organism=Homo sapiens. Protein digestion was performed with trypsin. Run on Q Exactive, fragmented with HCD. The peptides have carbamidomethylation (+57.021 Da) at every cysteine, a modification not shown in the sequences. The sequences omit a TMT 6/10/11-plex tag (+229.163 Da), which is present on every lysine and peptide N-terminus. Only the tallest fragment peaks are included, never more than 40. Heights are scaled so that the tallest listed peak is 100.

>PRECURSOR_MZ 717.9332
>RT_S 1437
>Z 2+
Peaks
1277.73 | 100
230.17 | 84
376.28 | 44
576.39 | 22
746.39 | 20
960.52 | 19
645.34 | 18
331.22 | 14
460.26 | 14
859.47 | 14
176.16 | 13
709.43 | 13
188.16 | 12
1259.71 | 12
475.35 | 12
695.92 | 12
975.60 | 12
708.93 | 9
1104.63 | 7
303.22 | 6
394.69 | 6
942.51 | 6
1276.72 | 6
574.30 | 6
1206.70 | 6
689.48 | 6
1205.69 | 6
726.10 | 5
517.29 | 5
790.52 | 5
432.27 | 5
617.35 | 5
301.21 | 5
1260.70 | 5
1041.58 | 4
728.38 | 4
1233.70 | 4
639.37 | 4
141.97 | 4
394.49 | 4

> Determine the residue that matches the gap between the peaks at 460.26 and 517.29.
It works out to 57.03, which fits glycine (G) (residue mass 57.02).

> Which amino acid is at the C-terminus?
Lysine, i.e. K.

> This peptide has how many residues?
Peptide length = 10 residues.

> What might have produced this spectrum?
  TEGGATLTVK - 0.99

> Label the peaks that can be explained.
230.17 = intact tag | 303.22 = a1 | 331.22 = b1 | 376.28 = y1 | 432.27 = a2 | 460.26 = b2 | 475.35 = y2 | 517.29 = b3 | 574.30 = b4 | 576.39 = y3 | 617.35 = a5 | 645.34 = b5 | 689.48 = y4 | 708.93 = precursor-H2O²⁺ | 709.43 = precursor-NH3²⁺ | 728.38 = b6-H2O | 746.39 = b6 | 790.52 = y5 | 859.47 = b7 | 942.51 = b8-H2O | 960.52 = b8 | 975.60 = y8 | 1041.58 = b9-H2O | 1104.63 = y9

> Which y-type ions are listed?
y1, y2, y3, y4, y5, y8 and y9.

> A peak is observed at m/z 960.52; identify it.
The signal at m/z 960.52 is annotated b8: the first 8 residues (TEGGATLT), charge 1+.

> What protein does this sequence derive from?
Myosin-2 (MYH2, Q9UKX2), residues 64 to 73.

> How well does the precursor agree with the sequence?
m/z (calc) = 717.9320; error = +1.6 ppm.